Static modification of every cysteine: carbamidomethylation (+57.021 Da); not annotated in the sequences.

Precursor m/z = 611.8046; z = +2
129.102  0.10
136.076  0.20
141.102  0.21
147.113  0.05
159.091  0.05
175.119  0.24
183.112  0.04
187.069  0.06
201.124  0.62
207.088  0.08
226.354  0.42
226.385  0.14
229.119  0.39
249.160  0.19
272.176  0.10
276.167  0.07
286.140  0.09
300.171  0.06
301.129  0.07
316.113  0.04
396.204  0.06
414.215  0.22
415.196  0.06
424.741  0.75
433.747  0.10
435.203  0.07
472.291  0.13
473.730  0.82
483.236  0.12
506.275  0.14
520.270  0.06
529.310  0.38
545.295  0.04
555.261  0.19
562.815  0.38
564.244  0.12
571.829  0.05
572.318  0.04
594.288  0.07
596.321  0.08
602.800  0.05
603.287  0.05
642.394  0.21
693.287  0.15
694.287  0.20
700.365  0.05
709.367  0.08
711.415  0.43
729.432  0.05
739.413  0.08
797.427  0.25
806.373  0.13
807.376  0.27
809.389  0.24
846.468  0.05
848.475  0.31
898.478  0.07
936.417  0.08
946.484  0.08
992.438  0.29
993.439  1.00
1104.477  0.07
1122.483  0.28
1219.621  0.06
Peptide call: LYHS(+79.97)LGPVTR [99%]
Elemental formula: C52H84N15O17P
Theoretical neutral mass: 1221.5907 Da
Mass error: +3.2 ppm
Matched intensity: 51%
Backbone bonds with an ion: 8 of 9
Assignments: 136.076 = Imm-Y, 175.119 = y1, 183.112 = int VT-H2O, 201.124 = int VT, 249.160 = a2, 276.167 = y2, 301.129 = int YH, 396.204 = b3-H2O, 414.215 = b3, 424.741 = y8-H3PO4^2, 472.291 = y4, 473.730 = y8^2, 483.236 = b4-H3PO4, 506.275 = y9-H3PO4^2, 529.310 = y5, 555.261 = y9^2, 562.815 = precursor-H3PO4^2, 596.321 = b5-H3PO4, 602.800 = precursor-H2O^2, 603.287 = precursor-NH3^2, 642.394 = y6, 711.415 = y7-H3PO4, 809.389 = y7, 848.475 = y8-H3PO4

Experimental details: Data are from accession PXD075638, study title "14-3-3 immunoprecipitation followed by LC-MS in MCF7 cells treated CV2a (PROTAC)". The sample was taken from Homo sapiens. The sample: strain: MCF7; material: cells; extract: pan-14-3-3 immunoprecipitation. Protein cleavage by trypsin. Spectra from Orbitrap Exploris 480, fragmentation method HCD.